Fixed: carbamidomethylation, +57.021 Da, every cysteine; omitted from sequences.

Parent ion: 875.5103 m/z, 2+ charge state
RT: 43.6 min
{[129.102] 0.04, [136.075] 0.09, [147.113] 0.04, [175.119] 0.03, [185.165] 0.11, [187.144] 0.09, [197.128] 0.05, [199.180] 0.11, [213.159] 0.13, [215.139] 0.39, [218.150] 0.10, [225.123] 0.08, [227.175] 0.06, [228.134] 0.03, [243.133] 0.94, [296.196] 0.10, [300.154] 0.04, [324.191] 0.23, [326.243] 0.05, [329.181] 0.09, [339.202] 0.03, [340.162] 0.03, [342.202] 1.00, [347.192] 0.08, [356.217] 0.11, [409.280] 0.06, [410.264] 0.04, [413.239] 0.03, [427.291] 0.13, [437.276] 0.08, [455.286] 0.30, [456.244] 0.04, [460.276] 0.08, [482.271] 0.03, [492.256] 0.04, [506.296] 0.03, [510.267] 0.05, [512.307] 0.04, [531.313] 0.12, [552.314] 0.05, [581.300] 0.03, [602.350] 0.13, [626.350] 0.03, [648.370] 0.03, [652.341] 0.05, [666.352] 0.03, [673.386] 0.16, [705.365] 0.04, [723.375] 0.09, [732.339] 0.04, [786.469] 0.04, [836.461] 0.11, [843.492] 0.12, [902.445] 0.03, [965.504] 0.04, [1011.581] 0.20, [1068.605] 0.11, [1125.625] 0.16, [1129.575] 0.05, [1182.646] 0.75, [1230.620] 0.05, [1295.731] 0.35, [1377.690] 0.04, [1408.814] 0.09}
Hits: {"ELVIIGGGPAGLAAAIEAK": "99%"}
Chemical formula: C79H136N20O24
Backbone bonds with an ion: 16 of 18
Organism: Tepidanaerobacter acetatoxydans
Precursor neutral mass: 1749.006 Da
Order not shown by the fragments: E1-L2, P9-A10
Peaks accounted for:
147.113 → y(1)
218.150 → y(2)
347.192 → y(3)
460.276 → y(4)
531.313 → y(5)
602.350 → y(6)
673.386 → y(7)
786.469 → y(8)
843.492 → y(9)
1011.581 → y(11)
506.296 → y(11)++
1068.605 → y(12)
1125.625 → y(13)
1182.646 → y(14)
1295.731 → y(15)
648.370 → y(15)++
1408.814 → y(16)
243.133 → b(2)
342.202 → b(3)
455.286 → b(4)
129.102 → y(1)-H2O
329.181 → y(3)-H2O
225.123 → b(2)-H2O
324.191 → b(3)-H2O
437.276 → b(4)-H2O
215.139 → a(2)
427.291 → a(4)
185.165 → internal LV-CO
199.180 → internal II-CO
213.159 → internal LV
227.175 → internal II
228.134 → internal IGG
326.243 → internal LVI
339.202 → internal PAGL
Apparently also in the isolation window: TLVSAGADKNSLIQVAYGYGLFTGGLGIHYGAER/4 at m/z 875.46, with y(1) 175.119, y(6) 732.339, y(8) 902.445, y(11) 1129.575, y(12) 1230.620, y(13) 1377.690

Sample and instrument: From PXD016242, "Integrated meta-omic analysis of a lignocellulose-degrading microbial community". Sample conditions: organism: SEM1b microbial consortium (Ruminiclostridium thermocellum, Coprothermobacter proteolyticus, Methanothermobacter thermautotrophicus and others); material: cells from culture; medium: spruce cellulose medium; time: 18 h. The digesting enzyme was trypsin. Acquisition: HCD on Q Exactive.